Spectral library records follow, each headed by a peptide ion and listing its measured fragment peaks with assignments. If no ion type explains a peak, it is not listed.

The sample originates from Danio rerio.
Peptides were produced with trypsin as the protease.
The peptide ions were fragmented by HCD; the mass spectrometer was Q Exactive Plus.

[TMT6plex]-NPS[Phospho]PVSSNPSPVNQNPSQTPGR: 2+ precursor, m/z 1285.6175
175.118	4	y1
230.169	17	whole tag
312.165	3	y3-NH3
316.217	11	a1
329.192	20	y3
344.211	69	b1
430.239	8	y4
441.264	2	b2
510.285	52	b3-H3PO4
558.297	2	y5
608.262	3	b3
645.329	1	y6
706.405	5	b5-H3PO4
739.868	2	y14^2
742.380	19	y7
793.437	2	b6-H3PO4
804.381	5	b5
856.423	7	y8
873.403	4	b6-H2O
880.468	2	b7-H3PO4
984.479	3	y9
994.511	8	b8-H3PO4
1065.017	6	y21-H3PO4^2
1092.486	5	b8
1098.523	5	y10
1114.005	3	y21^2
1178.599	2	b10-H3PO4
1236.620	100	prec-H3PO4^2
1276.604	7	prec-H2O^2
1294.644	10	y12
1461.703	2	y14-NH3
1478.728	15	y14
1592.769	3	y15
1679.804	4	y16
1730.861	2	b15-H3PO4
1766.836	5	y17
1962.958	8	y19
2129.029	4	y21-H3PO4
Estimated confidence: very high

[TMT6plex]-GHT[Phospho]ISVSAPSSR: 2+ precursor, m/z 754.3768
110.071	9	immonium H
112.087	2	immonium R-NH3
175.118	8	y1
230.169	10	whole tag
287.190	3	b1
396.255	2	a2
424.249	4	b2
429.206	3	y4-NH3
446.235	2	y4
507.286	8	b3-H3PO4
604.309	2	y6
618.327	2	b11-H3PO4^2
620.369	3	b4-H3PO4
705.386	100	prec-H3PO4^2
745.367	3	prec-H2O^2
790.400	4	y8
903.486	7	y9
964.542	2	b8-H3PO4
986.522	4	y10-H3PO4
1123.574	1	y11-H3PO4
Estimated confidence: very high

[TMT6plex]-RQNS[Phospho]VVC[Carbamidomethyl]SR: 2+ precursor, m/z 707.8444
112.087	1	immonium R-NH3
175.118	5	y1
230.169	2	whole tag
262.149	1	y2
386.270	2	b1
422.180	2	y3
620.316	2	y5
658.853	100	prec-H3PO4^2
697.393	2	b4-H3PO4
698.834	1	prec-H2O^2
699.330	2	prec-NH3^2
931.439	1	y8-H3PO4
Estimated confidence: very high

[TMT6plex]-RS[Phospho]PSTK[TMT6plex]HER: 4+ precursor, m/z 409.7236
102.055	5	immonium E
110.071	12	immonium H
112.087	7	immonium R-NH3
158.092	4	y1-NH3
175.119	28	y1
193.639	27	b1^2
228.149	86	b2-H3PO4^2
230.170	8	whole tag
277.137	60	b2^2
361.873	5	y7^3
385.228	62	prec-H3PO4^4
385.479	59	prec-H3PO4^4 iso1
399.742	6	y4^2
405.221	12	prec-H2O^4
441.219	6	y3
450.265	13	y5^2
493.781	9	y6^2
533.301	8	y7-H2O^2
533.799	9	y7-NH3^2
542.307	100	y7^2
Estimated confidence: very high